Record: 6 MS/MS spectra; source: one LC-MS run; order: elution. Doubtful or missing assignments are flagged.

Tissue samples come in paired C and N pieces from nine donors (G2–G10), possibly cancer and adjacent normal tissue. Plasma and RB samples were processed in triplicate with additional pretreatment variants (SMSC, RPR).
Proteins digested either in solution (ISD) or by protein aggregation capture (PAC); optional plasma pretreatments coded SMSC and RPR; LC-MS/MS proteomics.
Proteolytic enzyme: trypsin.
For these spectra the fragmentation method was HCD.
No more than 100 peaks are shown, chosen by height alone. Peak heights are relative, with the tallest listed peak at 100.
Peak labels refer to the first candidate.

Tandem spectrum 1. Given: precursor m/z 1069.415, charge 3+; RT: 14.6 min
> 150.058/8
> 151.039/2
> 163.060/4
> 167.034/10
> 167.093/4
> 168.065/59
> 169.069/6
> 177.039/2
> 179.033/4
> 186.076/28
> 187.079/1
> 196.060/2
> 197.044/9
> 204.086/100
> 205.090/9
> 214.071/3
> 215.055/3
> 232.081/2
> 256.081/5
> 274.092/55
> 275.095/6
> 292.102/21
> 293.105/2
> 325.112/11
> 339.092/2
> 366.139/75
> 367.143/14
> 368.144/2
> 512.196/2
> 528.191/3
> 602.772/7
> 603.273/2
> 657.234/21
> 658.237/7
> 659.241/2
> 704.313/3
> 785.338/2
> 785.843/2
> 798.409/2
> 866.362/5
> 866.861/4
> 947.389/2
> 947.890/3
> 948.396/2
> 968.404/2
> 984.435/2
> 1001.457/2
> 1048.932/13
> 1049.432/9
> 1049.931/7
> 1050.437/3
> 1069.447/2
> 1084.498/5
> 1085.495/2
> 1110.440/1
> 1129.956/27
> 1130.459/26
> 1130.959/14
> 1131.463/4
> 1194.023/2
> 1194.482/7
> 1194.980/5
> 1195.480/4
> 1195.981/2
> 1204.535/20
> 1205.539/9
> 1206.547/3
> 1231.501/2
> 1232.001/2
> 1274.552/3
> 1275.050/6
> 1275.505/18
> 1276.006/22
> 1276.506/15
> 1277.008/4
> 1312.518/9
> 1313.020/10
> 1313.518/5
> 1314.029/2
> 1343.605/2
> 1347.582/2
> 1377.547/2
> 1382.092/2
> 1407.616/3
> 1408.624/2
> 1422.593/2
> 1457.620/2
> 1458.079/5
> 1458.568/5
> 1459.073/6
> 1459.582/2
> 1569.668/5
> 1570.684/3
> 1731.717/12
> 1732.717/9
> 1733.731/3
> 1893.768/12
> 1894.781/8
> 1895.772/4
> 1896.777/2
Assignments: none made
What it could be: unidentified

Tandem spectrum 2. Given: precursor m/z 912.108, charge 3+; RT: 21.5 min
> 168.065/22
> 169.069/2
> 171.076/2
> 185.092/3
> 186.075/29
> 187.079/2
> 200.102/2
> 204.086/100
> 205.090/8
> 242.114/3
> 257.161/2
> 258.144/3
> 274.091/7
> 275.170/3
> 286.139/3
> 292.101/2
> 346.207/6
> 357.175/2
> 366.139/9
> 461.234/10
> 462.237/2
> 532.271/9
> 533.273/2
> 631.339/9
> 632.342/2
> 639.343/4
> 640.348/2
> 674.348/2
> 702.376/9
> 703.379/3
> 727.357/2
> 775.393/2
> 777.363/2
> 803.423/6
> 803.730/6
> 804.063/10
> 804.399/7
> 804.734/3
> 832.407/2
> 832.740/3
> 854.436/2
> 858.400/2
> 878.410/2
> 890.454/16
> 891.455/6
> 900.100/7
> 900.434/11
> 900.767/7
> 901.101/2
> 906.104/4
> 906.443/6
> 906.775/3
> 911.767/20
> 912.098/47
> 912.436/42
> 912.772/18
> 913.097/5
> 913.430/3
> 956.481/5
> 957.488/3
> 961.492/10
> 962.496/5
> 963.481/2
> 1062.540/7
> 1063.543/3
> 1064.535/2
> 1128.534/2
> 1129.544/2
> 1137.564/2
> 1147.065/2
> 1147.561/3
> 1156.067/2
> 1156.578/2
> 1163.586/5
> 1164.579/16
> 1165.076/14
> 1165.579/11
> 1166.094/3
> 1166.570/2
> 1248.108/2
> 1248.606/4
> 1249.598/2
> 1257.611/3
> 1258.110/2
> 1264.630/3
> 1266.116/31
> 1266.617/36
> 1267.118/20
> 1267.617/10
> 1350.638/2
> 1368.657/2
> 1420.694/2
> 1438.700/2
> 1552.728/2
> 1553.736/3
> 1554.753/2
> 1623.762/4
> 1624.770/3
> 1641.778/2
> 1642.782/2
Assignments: none made
What it could be: unknown

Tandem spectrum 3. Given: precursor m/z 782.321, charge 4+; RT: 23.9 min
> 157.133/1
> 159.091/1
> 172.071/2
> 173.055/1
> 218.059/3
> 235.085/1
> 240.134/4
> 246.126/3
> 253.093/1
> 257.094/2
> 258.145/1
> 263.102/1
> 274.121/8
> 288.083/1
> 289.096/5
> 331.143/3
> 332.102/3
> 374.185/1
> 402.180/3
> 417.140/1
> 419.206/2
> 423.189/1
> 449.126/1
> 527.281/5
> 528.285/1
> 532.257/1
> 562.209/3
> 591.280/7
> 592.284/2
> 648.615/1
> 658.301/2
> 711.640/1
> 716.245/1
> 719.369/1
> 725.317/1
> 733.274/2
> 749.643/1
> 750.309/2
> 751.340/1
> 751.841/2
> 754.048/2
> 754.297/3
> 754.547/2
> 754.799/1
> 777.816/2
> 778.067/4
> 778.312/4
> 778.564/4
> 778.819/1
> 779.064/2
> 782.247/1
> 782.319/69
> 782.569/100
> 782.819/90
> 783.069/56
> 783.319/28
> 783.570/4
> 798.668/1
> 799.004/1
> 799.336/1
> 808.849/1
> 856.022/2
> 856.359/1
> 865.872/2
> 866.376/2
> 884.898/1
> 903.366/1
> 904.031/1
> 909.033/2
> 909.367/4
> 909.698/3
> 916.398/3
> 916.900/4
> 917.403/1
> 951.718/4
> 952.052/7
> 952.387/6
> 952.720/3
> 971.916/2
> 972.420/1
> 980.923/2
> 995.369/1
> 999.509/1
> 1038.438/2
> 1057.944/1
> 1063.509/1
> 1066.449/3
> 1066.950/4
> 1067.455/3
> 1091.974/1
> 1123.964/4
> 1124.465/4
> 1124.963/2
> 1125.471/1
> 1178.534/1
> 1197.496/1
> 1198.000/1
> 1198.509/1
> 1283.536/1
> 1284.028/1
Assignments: y(3) +M[Oxidation]EK (423.19) | y(5) +PA (591.28) | y(6) +K (719.37) | y(9) +SQE (1063.51) | y(9)²⁺ (532.26) | y(10) +D (1178.53) | y(11)²⁺ +H (658.30) | y(12)²⁺ +W (751.34) | y(13)²⁺ +D (808.85) | y(14)²⁺ +N (865.87) | y(15)²⁺ +T (916.40) | y(18)²⁺ +GDQ (1066.45) | y(19)²⁺ +D (1123.96) | y(19)³⁺ (749.64) | y(20)²⁺ +F (1197.50) | y(20)³⁺ (798.67) | y(23)³⁺ +C[Carbamidomethyl]GN (909.03) | y(25)³⁺ +GA (951.72) | y(26)⁴⁺ +C[Carbamidomethyl] (754.05) | b(2) +LC[Carbamidomethyl] (274.12) | b(3) +G (331.14) | b(4) +A (402.18) | b(5) +C[Carbamidomethyl] (562.21) | b(7) +GN (733.27) | b(9) +FD (995.37) | y(2)-H2O (258.15) | y(5)-CH4SO (527.28) | y(9)-CH4SO (999.51) | y(16)-NH3²⁺ (971.92) | y(18)-NH3²⁺ (1057.94) | b(7)-NH3 (716.25) | a(2) (246.13) | a(4) (374.19) | parent-H2O⁴⁺ (777.82) | parent-NH3⁴⁺ (778.07) | parent⁴⁺ (782.32) | GN internal (172.07) | DG internal (173.06) | C[Carbamidomethyl]G internal (218.06) | HD internal (253.09) | FD internal (263.10) | DGD internal (288.08) | C[Carbamidomethyl]GA internal (289.10) | C[Carbamidomethyl]GN internal (332.10) | C[Carbamidomethyl]GAC[Carbamidomethyl] internal (449.13) | imm W (159.09) | y(5)-CH4SO 13C (528.29) | y(5) 13C (592.28) | y(12)²⁺ 13C (751.84) | y(26)⁴⁺ 13C (754.30) | y(26)⁴⁺ 13C2 (754.55) | y(26)⁴⁺ 13C3 (754.80) | parent-NH3⁴⁺ 13C (778.31) | parent-NH3⁴⁺ 13C2 (778.56) | parent-NH3⁴⁺ 13C3 (778.82) | parent⁴⁺ 13C (782.57) | parent⁴⁺ 13C2 (782.82) | parent⁴⁺ 13C3 (783.07) | y(20)³⁺ 13C (799.00) | y(20)³⁺ 13C2 (799.34) | y(14)²⁺ 13C (866.38) | y(23)³⁺ 13C (909.37) | y(23)³⁺ 13C2 (909.70) | y(15)²⁺ 13C (916.90) | y(15)²⁺ 13C2 (917.40) | y(25)³⁺ 13C (952.05) | y(25)³⁺ 13C2 (952.39) | y(25)³⁺ 13C3 (952.72) | y(16)-NH3²⁺ 13C (972.42) | y(18)²⁺ 13C (1066.95) | y(18)²⁺ 13C2 (1067.46) | y(19)²⁺ 13C (1124.47) | y(19)²⁺ 13C2 (1124.96) | y(19)²⁺ 13C3 (1125.47) | y(20)²⁺ 13C (1198.00) | y(20)²⁺ 13C2 (1198.51)
What it could be: {"LC[Carbamidomethyl]GAC[Carbamidomethyl]GNFDGDQTNDWHDSQEKPAM[Oxidation]EK": "99%"}
Calculated mass: 3125.2549 Da
Share of listed intensity explained: 88%
Order taken from the database: G6-N7, G10-Q12, S19-E21, P23-A24, M25-K27

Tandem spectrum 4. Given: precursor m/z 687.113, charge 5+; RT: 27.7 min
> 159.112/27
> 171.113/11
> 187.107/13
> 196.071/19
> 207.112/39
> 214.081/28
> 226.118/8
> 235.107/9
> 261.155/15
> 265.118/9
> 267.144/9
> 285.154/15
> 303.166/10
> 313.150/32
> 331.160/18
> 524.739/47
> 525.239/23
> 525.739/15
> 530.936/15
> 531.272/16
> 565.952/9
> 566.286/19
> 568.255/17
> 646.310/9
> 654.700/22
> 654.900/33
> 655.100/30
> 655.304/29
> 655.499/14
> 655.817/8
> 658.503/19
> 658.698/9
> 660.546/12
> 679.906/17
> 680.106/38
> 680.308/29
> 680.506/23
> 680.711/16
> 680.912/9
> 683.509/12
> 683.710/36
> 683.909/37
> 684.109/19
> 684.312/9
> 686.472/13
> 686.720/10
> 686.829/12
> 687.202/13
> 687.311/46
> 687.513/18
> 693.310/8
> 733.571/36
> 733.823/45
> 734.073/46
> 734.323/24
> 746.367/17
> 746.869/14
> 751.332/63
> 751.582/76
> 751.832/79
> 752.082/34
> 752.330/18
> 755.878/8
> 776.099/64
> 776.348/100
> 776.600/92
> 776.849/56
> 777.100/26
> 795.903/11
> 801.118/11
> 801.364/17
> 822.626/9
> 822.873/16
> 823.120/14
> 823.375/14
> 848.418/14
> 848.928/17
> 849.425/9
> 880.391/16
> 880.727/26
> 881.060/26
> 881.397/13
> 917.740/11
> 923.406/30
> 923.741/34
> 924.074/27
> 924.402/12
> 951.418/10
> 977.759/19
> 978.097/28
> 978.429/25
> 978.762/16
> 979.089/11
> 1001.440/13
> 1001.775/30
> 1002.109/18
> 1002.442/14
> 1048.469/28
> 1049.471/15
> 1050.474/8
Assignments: y(2) +NK (261.16) | y(21)³⁺ (880.39) | y(22)³⁺ +E (923.41) | y(23)³⁺ +Y (977.76) | y(24)³⁺ +A (1001.44) | b(4) (331.16) | b(3)-H2O (214.08) | b(4)-H2O (313.15) | b(7)-H2O (646.31) | a(4) (303.17) | parent-H2O⁵⁺ (683.51) | parent-NH3⁵⁺ (683.71) | parent-NH3⁵⁺ 13C (683.91) | parent-NH3⁵⁺ 13C2 (684.11) | parent-NH3⁵⁺ 13C3 (684.31) | y(21)³⁺ 13C (880.73) | y(21)³⁺ 13C2 (881.06) | y(21)³⁺ 13C3 (881.40) | y(22)³⁺ 13C (923.74) | y(22)³⁺ 13C2 (924.07) | y(22)³⁺ 13C3 (924.40) | y(23)³⁺ 13C (978.10) | y(23)³⁺ 13C2 (978.43) | y(23)³⁺ 13C3 (978.76) | y(24)³⁺ 13C (1001.78) | y(24)³⁺ 13C2 (1002.11) | y(24)³⁺ 13C3 (1002.44)
What it could be: {"GSSVVAYEGQSWHDYC[Carbamidomethyl]FHC[Carbamidomethyl]KKC[Carbamidomethyl]SVNLANK": "90%"}
Calculated mass: 3430.5282 Da
Share of listed intensity explained: 25%
Order taken from the database: G1-V4, G9-A27, N28-K29

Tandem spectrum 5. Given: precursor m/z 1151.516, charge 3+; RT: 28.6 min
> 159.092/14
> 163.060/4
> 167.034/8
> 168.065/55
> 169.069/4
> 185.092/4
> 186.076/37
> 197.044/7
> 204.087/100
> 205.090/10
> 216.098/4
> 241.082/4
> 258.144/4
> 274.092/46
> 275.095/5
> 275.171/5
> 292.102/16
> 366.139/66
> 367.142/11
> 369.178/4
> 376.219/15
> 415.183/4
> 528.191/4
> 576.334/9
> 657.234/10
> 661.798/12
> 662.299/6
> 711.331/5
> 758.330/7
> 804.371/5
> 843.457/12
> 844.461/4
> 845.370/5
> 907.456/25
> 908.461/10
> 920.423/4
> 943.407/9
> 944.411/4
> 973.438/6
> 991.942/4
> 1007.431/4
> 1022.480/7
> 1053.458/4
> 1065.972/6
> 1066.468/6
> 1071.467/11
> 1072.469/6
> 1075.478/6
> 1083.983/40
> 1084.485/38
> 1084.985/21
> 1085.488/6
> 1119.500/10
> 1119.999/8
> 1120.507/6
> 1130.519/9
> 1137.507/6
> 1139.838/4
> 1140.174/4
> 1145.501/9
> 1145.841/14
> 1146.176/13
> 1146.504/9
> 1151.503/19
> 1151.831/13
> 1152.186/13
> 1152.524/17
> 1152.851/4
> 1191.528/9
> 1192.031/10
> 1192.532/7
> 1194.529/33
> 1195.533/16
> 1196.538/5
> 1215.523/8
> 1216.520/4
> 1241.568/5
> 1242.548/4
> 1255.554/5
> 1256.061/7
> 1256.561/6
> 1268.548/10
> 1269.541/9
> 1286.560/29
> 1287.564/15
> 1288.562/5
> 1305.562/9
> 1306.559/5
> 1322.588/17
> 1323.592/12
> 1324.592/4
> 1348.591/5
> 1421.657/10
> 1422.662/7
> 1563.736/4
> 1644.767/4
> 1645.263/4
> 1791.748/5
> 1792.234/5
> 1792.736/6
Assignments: y(2) +QK (275.17) | y(3) +T (376.22) | y(5) +SL (576.33) | y(8) +PSM[Oxidation] (907.46) | y(9) +D (1022.48) | y(10) +D (1137.51) | y(11) +G (1194.53) | y(12) +Q (1322.59) | y(12)²⁺ (661.80) | y(13) +V (1421.66) | y(13)²⁺ (711.33) | y(14)²⁺ +W (804.37) | y(19)²⁺ (991.94) | y(21)²⁺ +PS (1083.98) | y(22)²⁺ +A (1119.50) | y(24)²⁺ +GS (1191.53) | y(26)²⁺ +GA (1255.55) | b(4) (415.18) | b(7) +SQQ (758.33) | b(9) +GQ (943.41) | b(11) +GA (1071.47) | b(13) +GS (1215.52) | b(14) +A (1286.56) | y(2)-NH3 (258.14) | y(8)-CH4SO (843.46) | y(12)-NH3 (1305.56) | y(21)-NH3²⁺ (1075.48) | b(2)-H2O (241.08) | b(11)-H2O (1053.46) | b(14)-H2O (1268.55) | parent-H2O³⁺ (1145.50) | parent³⁺ (1151.50) | PS internal (185.09) | SQ internal (216.10) | imm W (159.09) | y(12)²⁺ 13C (662.30) | y(8)-CH4SO 13C (844.46) | y(8) 13C (908.46) | b(9) 13C (944.41) | b(11) 13C (1072.47) | y(21)²⁺ 13C (1084.49) | y(21)²⁺ 13C2 (1084.99) | y(21)²⁺ 13C3 (1085.49) | y(22)²⁺ 13C (1120.00) | y(22)²⁺ 13C2 (1120.51) | parent-H2O³⁺ 13C (1145.84) | parent-H2O³⁺ 13C2 (1146.18) | parent-H2O³⁺ 13C3 (1146.50) | parent³⁺ 13C (1151.83) | y(24)²⁺ 13C (1192.03) | y(24)²⁺ 13C2 (1192.53) | y(11) 13C (1195.53) | y(11) 13C2 (1196.54) | b(13) 13C (1216.52) | y(26)²⁺ 13C (1256.06) | y(26)²⁺ 13C2 (1256.56) | b(14)-H2O 13C (1269.54) | b(14) 13C (1287.56) | b(14) 13C2 (1288.56) | y(12)-NH3 13C (1306.56) | y(12) 13C (1323.59) | y(12) 13C2 (1324.59) | y(13) 13C (1422.66)
What it could be: {"EEGVSQQGQGAGSAPSGSGSSWVQGDDPSM[Oxidation]SLTQK": "90%"}
Calculated mass: 3451.5070 Da
Share of listed intensity explained: 56%
Order taken from the database: E1-V4, S5-Q7, G8-Q9, G10-A11, G12-S13, P15-S16, G17-S21, P28-M30, S31-L32, Q34-K35

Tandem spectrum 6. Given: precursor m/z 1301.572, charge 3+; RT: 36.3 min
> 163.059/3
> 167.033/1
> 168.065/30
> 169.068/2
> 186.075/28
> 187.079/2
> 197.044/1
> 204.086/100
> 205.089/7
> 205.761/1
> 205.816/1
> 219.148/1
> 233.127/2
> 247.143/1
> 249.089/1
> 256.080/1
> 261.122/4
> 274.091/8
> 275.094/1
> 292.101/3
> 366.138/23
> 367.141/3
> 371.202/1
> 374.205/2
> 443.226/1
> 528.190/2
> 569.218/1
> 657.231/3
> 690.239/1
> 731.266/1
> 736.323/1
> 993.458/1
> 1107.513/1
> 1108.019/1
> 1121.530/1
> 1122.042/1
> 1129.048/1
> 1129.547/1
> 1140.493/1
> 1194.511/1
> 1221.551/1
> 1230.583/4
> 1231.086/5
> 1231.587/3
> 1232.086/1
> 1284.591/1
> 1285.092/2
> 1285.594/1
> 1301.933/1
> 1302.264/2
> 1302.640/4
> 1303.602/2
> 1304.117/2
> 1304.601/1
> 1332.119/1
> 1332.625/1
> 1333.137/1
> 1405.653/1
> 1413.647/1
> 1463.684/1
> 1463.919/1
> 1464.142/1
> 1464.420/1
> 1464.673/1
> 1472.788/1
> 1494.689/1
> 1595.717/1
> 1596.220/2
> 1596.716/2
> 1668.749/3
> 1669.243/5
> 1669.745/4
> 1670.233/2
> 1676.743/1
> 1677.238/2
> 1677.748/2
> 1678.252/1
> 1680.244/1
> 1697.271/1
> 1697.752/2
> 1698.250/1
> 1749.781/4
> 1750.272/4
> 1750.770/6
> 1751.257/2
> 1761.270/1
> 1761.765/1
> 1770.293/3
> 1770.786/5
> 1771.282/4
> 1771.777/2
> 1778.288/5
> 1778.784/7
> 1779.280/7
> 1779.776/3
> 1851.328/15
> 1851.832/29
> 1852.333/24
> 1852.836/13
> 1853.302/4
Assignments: none made
What it could be: no peptide assigned